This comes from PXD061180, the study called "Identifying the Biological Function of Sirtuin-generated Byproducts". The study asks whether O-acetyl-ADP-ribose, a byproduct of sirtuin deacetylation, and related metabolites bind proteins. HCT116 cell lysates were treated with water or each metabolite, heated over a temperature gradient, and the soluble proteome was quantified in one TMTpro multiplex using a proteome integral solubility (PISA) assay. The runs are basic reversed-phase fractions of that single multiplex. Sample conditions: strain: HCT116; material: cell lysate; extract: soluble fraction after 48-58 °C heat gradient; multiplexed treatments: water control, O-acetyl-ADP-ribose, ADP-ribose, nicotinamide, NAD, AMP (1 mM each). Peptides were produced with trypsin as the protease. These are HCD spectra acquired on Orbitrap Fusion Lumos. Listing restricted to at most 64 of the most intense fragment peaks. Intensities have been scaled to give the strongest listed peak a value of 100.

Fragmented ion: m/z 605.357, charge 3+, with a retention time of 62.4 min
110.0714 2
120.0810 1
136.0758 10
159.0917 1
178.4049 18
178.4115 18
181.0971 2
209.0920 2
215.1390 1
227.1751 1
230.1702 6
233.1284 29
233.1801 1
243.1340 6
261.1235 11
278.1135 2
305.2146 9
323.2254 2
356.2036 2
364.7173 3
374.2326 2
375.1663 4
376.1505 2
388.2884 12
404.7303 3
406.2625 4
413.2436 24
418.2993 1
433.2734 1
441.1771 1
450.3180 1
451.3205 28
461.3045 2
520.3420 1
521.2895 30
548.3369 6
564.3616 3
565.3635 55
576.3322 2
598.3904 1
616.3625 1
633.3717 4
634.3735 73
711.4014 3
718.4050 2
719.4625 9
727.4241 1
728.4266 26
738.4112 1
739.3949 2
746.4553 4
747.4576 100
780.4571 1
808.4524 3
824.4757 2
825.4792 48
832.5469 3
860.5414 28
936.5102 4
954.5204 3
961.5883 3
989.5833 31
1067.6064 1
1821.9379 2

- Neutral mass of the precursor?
  Applying (m/z − 1.00728) × 3 yields 1813.049 Da.

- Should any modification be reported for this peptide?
  Yes. Modification list: a TMTpro tag on the N-terminus and a TMTpro tag on K10.

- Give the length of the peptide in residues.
  Residue count: 10.

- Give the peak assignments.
    136.08 immonium Y
  215.14 LE-CO internal
  227.18 LL internal
  233.13 PY-CO internal
  243.13 LE internal
  261.12 PY internal
  278.11 YN internal
  305.21 whole tag
  356.20 y(3)-NH3++
  364.72 y(3)++
  375.17 PYN internal
  404.73 y(4)-NH3++
  406.26 b(1)+
  413.24 y(4)++
  451.32 y(1)+
  521.29 b(2)+
  548.34 y(2)-NH3+
  565.36 y(2)+
  616.36 b(3)-H2O+
  634.37 b(3)+
  711.40 y(3)-NH3+
  719.46 a(4)+
  728.43 y(3)+
  747.46 b(4)+
  808.45 y(4)-NH3+
  825.48 y(4)+
  832.55 a(5)+
  860.54 b(5)+
  936.51 y(5)-H2O+
  954.52 y(5)+
  961.59 a(6)+
  989.58 b(6)+
  1067.61 y(6)+

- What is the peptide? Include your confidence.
  * (tmtpro)-TDLLLEPYNK(tmtpro) (0.99)

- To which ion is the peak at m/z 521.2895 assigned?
  The annotation at m/z 521.2895 is b(2)+, which stands for the first 2 residues (TD), charge 1+.

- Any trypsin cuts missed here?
  None were missed.

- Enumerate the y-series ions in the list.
  y1, y2, y3, y4, y5 and y6.